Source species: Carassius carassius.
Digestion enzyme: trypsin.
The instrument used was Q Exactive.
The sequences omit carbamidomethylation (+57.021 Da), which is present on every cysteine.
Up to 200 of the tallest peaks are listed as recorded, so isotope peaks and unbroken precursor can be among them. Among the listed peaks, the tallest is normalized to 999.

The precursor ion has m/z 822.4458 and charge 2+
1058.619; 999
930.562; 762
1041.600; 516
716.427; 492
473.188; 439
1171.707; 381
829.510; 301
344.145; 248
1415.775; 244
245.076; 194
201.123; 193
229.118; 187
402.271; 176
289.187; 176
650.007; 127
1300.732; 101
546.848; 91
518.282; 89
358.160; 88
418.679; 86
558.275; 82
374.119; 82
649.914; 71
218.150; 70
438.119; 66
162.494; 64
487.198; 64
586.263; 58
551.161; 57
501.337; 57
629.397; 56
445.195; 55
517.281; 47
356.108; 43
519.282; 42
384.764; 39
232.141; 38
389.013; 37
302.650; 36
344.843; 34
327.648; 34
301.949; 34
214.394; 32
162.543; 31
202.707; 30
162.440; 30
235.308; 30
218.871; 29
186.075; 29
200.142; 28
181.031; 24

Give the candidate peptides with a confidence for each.
#1 VEDEIQTLSQVLAAK (prob. 99%)

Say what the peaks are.
| m/z | ion |
|---|---|
| 1058.619 | y(10) |
| 930.562 | y(9) |
| 1041.600 | y(10)-NH3 |
| 716.427 | y(7) |
| 473.188 | b(4) |
| 1171.707 | y(11) |
| 829.510 | y(8) |
| 344.145 | b(3) |
| 1415.775 | y(13) |
| 245.076 | int. ED |
| 201.123 | a(2) |
| 229.118 | b(2) |
| 402.271 | y(4) |
| 289.187 | y(3) |
| 358.160 | int. DEI |
| 374.119 | int. EDE |
| 218.150 | y(2) |
| 501.337 | y(5) |
| 629.397 | y(6) |
| 445.195 | a(4) |
| 356.108 | int. EDE-H2O |

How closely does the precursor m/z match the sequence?
Against the calculated m/z of 822.4462, the error is -0.4 ppm.

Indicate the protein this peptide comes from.
Tumor protein D52-like (LOC113120185, A0A6P6RKG2, Carassius auratus), residues 59 to 73.

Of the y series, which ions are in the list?
y2, y3, y4, y5, y6, y7, y8, y9, y10, y11 and y13.

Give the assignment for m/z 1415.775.
m/z 1415.775 is identified as y(13), representing the last 13 residues (DEIQTLSQVLAAK), charge 1+.